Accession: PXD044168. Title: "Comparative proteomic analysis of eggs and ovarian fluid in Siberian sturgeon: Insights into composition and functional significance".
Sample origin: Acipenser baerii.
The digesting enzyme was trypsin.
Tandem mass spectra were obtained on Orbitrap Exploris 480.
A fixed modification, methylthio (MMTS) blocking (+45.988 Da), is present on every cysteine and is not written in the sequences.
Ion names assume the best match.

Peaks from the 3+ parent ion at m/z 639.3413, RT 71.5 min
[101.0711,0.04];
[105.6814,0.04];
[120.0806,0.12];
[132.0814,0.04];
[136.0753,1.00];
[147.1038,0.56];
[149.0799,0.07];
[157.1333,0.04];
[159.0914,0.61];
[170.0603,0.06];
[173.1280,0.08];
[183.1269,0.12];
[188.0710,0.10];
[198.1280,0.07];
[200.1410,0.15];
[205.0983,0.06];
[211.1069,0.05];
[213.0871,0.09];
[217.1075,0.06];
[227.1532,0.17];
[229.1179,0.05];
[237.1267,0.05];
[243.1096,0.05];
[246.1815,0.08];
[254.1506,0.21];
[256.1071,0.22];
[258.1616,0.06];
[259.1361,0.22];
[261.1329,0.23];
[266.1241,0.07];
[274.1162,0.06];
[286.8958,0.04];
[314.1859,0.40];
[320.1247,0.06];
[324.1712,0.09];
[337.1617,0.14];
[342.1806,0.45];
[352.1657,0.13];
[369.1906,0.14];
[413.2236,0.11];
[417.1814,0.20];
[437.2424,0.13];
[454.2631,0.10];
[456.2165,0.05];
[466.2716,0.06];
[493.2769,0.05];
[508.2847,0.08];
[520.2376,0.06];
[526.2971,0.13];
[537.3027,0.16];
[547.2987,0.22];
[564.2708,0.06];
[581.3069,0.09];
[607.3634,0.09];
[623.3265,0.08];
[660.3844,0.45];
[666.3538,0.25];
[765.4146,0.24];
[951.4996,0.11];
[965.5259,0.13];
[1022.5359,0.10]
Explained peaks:
mz,ion
136.0753,imm Y
159.0914,imm W
246.1815,y2
266.1241,b3
337.1617,b4
466.2716,y4
537.3027,y5
547.2987,b6
660.3844,b7
666.3538,y6
765.4146,y7
951.4996,y8
965.5259,b10
1022.5359,y9
Plausible peptides:
  GHAAPILYAAWVEAGYVK (prob. 99%)
PTMs: none
Chemical formula: C92H134N22O23
Share of listed intensity explained: 39%
Bonds covered: 11 of 17
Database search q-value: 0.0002
Residues the ladder does not order: G1-A3, P5-I6, Y8-A9, G15-Y16, V17-K18